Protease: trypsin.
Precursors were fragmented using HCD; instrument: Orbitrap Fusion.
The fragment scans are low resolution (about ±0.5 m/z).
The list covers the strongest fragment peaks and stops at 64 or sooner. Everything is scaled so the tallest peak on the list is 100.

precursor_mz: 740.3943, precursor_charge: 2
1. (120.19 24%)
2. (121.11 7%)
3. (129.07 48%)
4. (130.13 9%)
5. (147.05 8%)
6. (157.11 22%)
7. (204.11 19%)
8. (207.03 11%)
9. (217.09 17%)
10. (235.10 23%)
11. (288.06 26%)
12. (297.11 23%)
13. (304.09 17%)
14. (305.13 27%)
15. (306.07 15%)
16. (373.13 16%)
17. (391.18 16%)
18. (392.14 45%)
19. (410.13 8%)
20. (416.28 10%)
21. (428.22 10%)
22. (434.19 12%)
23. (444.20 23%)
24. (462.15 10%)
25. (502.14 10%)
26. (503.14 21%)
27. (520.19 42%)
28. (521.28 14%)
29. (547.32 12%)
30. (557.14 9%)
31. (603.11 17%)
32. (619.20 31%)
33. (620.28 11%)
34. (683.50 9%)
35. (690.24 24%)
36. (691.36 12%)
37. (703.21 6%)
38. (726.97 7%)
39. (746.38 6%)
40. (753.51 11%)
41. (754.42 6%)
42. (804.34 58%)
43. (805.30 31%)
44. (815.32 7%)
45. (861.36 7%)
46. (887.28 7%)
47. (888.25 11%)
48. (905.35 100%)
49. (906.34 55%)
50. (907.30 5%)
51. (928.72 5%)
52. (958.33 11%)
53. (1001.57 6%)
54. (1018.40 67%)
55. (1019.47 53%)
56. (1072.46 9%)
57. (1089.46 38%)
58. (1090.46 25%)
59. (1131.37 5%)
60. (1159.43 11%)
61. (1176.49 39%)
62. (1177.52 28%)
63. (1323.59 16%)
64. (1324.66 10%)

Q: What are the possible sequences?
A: GVFSALTNAVQSTGK 0.99

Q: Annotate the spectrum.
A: 147.05 is y1 +K, 204.11 is y2 +G, 305.13 is y3 +T, 392.14 is y4 +S, 520.19 is y5 +Q, 619.20 is y6 +V, 690.24 is y7 +A, 804.34 is y8 +N, 905.35 is y9 +T, 1018.40 is y10 +L, 1089.46 is y11 +A, 1176.49 is y12 +S, 1323.59 is y13 +F, 157.11 is b2 +GV, 304.09 is b3 +F, 391.18 is b4 +S, 462.15 is b5 +A, 861.36 is b9, 288.06 is y3-NH3, 502.14 is y5-H2O, 503.14 is y5-NH3, 887.28 is y9-H2O, 1001.57 is y10-NH3, 1072.46 is y11-NH3, 1159.43 is y12-NH3, 373.13 is b4-H2O, 557.14 is b6-H2O, 129.07 is a2, 434.19 is a5, 547.32 is a6, 444.20 is b5-H2O or y9-H2O²⁺, 521.28 is y5 13C, 620.28 is y6 13C, 691.36 is y7 13C, 805.30 is y8 13C, 906.34 is y9 13C, 1019.47 is y10 13C, 1090.46 is y11 13C, 1177.52 is y12 13C, 1324.66 is y13 13C